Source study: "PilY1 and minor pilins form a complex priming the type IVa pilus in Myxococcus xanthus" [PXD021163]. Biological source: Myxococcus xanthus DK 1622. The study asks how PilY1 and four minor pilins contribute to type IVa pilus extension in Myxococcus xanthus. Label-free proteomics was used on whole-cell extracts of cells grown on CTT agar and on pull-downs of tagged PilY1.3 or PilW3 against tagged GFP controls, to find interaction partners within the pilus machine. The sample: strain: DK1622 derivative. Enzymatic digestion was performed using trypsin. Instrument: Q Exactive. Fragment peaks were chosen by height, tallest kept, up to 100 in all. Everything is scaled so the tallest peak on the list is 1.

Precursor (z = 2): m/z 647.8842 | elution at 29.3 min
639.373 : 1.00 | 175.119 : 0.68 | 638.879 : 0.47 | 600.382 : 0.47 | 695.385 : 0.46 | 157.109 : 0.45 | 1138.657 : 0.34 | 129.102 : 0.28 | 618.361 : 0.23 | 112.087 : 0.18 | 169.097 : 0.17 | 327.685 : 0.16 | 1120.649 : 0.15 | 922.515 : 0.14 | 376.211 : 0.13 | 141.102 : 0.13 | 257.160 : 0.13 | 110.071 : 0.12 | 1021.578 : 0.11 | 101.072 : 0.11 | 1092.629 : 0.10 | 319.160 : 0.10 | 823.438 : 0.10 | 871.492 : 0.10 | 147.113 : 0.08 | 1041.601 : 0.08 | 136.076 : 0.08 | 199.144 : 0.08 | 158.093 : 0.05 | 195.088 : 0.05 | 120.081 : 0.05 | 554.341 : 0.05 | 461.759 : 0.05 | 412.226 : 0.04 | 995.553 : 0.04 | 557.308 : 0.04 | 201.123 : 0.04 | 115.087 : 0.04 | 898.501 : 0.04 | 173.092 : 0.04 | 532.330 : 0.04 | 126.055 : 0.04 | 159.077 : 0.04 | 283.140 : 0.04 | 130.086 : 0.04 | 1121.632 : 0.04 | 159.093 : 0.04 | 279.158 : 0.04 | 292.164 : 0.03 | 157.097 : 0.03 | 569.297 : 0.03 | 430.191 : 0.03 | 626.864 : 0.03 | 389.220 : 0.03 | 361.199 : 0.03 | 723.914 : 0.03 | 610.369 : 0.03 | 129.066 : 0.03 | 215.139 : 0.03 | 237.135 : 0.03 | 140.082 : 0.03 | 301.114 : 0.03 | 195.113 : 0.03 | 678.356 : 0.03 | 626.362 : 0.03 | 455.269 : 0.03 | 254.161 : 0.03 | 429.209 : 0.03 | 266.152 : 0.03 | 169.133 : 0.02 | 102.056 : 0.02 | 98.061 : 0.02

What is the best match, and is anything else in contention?
RPAVVGDQVVVR
ID confidence: 99%

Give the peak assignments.
101.072 immonium Q
112.087 immonium R-17
129.102 int VG-28
141.102 int PA-28
157.097 int VG
157.109 y1-18
158.093 y1-17
169.097 int PA
175.119 y1
199.144 int VV
237.135 b2-17
254.161 b2
257.160 y2-17
301.114 int GDQ
412.226 b8(2+)
461.759 b9(2+)
600.382 y5
638.879 prec-18(2+)
639.373 prec-17(2+)
678.356 b7-17
695.385 b7
823.438 b8
871.492 y8
922.515 b9
1021.578 b10
1041.601 y10
1120.649 b11
1121.632 y11-17
1138.657 y11

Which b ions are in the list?
b2, b7, b8, b9, b10 and b11.

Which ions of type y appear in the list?
y1, y5, y8, y10 and y11.